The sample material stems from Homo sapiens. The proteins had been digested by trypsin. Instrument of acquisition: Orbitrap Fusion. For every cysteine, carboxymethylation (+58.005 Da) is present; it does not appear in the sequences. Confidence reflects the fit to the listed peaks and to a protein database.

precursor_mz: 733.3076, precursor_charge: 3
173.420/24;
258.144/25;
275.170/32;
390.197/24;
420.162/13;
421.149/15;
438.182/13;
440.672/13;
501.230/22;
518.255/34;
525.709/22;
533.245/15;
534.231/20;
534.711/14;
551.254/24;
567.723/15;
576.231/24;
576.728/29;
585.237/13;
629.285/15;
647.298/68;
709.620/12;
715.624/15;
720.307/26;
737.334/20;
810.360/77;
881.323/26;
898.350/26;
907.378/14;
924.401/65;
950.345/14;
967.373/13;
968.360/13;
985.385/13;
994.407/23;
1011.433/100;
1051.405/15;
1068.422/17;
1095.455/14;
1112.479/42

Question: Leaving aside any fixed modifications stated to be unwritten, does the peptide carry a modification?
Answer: No modification to report.

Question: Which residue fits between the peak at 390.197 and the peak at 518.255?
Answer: Here the gap is 128.058, a match for glutamine (Q) with its residue mass of 128.059.

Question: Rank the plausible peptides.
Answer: QDGHLWCSTTSNYEQDQK (0.99)

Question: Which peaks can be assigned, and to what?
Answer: 275.17 is y2, 390.20 is y3, 518.26 is y4, 647.30 is y5, 810.36 is y6, 924.40 is y7, 1011.43 is y8, 1112.48 is y9, 551.25 is b5, 737.33 is b6, 898.35 is b7, 985.39 is b8, 258.14 is y2-NH3, 501.23 is y4-NH3, 629.29 is y5-H2O, 907.38 is y7-NH3, 994.41 is y8-NH3, 1095.46 is y9-NH3, 420.16 is b4-H2O, 421.15 is b4-NH3, 533.25 is b5-H2O, 534.23 is b5-NH3, 720.31 is b6-NH3, 881.32 is b7-NH3, 440.67 is b7-H2O 2+, 967.37 is b8-H2O, 968.36 is b8-NH3, 1068.42 is b9-H2O, 534.71 is b9-H2O 2+, 585.24 is b10-H2O 2+

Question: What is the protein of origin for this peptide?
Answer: Fibronectin (FN1, P02751), residues 380 to 397.

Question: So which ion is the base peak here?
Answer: For m/z 1011.433, the assignment is y8: the last 8 residues (SNYEQDQK), charge 1+.

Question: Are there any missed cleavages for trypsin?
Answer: No missed sites.

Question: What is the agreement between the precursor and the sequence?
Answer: The calculated m/z equals 733.3079; accordingly, the error equals -0.4 ppm.